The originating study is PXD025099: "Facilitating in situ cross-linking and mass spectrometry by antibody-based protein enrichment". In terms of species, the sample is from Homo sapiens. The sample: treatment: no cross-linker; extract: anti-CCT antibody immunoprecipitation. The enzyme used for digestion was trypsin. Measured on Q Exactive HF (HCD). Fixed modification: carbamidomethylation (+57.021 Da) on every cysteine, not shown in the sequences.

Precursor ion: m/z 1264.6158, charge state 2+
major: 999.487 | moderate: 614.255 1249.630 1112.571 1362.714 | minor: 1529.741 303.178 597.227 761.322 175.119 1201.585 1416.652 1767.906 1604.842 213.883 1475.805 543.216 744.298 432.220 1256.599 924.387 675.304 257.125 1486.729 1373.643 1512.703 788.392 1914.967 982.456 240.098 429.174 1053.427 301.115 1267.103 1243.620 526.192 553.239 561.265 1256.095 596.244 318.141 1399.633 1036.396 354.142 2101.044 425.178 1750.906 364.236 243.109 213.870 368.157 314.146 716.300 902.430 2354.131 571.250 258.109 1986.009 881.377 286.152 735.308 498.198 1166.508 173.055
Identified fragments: b1 = 173.06; y1 = 175.12; EQ-H2O internal = 240.10; QN internal = 243.11; QQ internal = 257.13; EQ internal = 258.11; y2-NH3 = 286.15; b2 = 301.12; y2 = 303.18; QNA internal = 314.15; ILH internal = 364.24; b3 = 429.17; y3 = 432.22; b4-NH3 = 526.19; b4 = 543.22; y4 = 561.27; b5-H2O = 596.24; b5-NH3 = 597.23; b5 = 614.26; y5 = 675.30; b6-NH3 = 744.30; b6 = 761.32; y6 = 788.39; y7 = 902.43; b7 = 924.39; y8-NH3 = 982.46; y8 = 999.49; b8-NH3 = 1036.40; b8 = 1053.43; y9 = 1112.57; b9 = 1166.51; y10 = 1249.63; p-NH3++ = 1256.10; p-NH3++ iso1 = 1256.60; y11 = 1362.71; b11-NH3 = 1399.63; b11 = 1416.65; y12 = 1475.81; b12-NH3 = 1512.70; b12 = 1529.74; y13 = 1604.84; y14 = 1767.91; y15 = 1914.97; y16 = 1986.01
Possible sequences:
1) [+43.0058]-EQQNAFYEILHLPNLNEEQR (highly likely)
PTMs: carbamylation on the N-terminus
Calculated mass: 2527.2092 Da
Explained intensity: 87%
Bonds covered: 19 of 19
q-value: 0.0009
Protein match: Immunoglobulin G-binding protein A (spa, P38507)
Organism: Staphylococcus aureus
Order not shown by the fragments: none